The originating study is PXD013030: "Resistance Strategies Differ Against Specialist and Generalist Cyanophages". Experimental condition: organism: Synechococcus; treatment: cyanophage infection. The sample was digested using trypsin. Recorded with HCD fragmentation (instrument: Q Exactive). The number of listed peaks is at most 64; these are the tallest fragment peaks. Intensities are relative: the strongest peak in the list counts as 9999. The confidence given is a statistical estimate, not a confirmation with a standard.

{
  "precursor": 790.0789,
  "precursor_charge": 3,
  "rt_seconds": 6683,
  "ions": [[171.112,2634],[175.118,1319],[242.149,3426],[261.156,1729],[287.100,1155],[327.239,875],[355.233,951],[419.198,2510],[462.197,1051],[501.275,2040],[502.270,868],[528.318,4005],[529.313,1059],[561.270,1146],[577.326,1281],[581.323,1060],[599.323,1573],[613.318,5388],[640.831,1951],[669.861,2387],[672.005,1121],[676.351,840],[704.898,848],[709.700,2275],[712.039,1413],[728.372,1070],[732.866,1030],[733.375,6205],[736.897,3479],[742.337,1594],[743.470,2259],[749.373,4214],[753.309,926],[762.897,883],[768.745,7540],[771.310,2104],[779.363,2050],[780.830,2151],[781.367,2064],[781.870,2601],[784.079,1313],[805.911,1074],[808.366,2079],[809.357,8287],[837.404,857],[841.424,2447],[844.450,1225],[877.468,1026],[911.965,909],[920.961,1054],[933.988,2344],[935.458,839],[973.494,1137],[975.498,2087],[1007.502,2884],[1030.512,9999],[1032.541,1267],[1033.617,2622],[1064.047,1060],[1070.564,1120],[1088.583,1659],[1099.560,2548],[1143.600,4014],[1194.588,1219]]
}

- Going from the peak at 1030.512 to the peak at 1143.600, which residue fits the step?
  The distance between the peaks is 113.088, which fits the residue mass of leucine or isoleucine (L/I), 113.084.

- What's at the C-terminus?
  K = lysine.

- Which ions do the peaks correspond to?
  m/z 261.156: y3 +GGK
m/z 528.318: y6 +PGL
m/z 844.450: y9 +TNT
m/z 973.494: y10 +E
m/z 1030.512: y11 +G
m/z 1143.600: y12 +I
m/z 640.831: y13++ +H
m/z 676.351: y14++ +A
m/z 805.911: y17++ +SAT
m/z 841.424: y18++ +A
m/z 933.988: y19++ +K[+57.0215]
m/z 1007.502: y20++ +M[+15.9949]
m/z 1064.047: y21++ +I
m/z 709.700: y21+++
m/z 1099.560: y22++ +A
m/z 733.375: y22+++
m/z 171.112: b2 +AV
m/z 242.149: b3 +A
m/z 355.233: b4 +I
m/z 502.270: b5 +M[+15.9949]
m/z 1088.583: b11
m/z 613.318: b12++ +H
m/z 669.861: b13++ +I
m/z 762.897: b15++ +GE
m/z 920.961: b18++ +TNT
m/z 975.498: y20-CH4SO++
m/z 1070.564: b11-H2O
m/z 911.965: b18-H2O++
m/z 327.239: a4
m/z 768.745: p-CH4SO+++
m/z 784.079: p-H2O+++

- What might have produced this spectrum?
  AVAIM[+15.9949]K[+57.0215]ASATAHIGETNTPGLGGK
Probability: 90%